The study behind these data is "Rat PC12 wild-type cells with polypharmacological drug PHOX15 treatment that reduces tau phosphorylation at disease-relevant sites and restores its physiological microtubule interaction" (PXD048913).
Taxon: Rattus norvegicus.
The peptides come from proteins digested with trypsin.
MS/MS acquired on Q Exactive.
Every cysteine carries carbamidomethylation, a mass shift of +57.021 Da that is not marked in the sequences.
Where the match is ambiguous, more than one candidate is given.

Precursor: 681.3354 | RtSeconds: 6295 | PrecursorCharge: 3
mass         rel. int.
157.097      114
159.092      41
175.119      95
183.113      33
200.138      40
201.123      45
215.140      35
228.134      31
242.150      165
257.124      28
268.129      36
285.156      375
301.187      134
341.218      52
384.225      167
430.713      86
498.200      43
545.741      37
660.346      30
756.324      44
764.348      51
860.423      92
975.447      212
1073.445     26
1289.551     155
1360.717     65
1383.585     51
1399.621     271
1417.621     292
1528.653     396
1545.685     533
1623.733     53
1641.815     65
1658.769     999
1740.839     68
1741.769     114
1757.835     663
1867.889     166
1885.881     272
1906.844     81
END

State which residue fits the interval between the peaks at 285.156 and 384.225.
The spacing comes out at 99.069. That corresponds to valine (V), residue mass 99.068.

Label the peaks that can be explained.
175.119 is y1 +R, 660.346 is y5, 860.423 is y7 +AE, 430.713 is y7 2+, 975.447 is y8 +D, 545.741 is y9 2+ +D, 1289.551 is y11 +QA, 1417.621 is y12 +Q, 1545.685 is y13 +Q, 1658.769 is y14 +L, 1757.835 is y15 +V, 1885.881 is y16 +Q, 157.097 is b1 +[Carbamyl]-I, 285.156 is b2 +Q, 384.225 is b3 +V, 1867.889 is b16, 1073.445 is y9-NH3, 1399.621 is y12-H2O, 1528.653 is y13-NH3, 764.348 is y13-H2O 2+, 268.129 is b2-NH3, 200.138 is internal QV-CO, 228.134 is internal QV, 242.150 is internal LQ, 257.124 is internal QQ, 341.218 is internal QVL

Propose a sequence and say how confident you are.
[Carbamyl]-IQVLQQQADDAEERAER
Confidence in the match: 85%
Close rivals: none close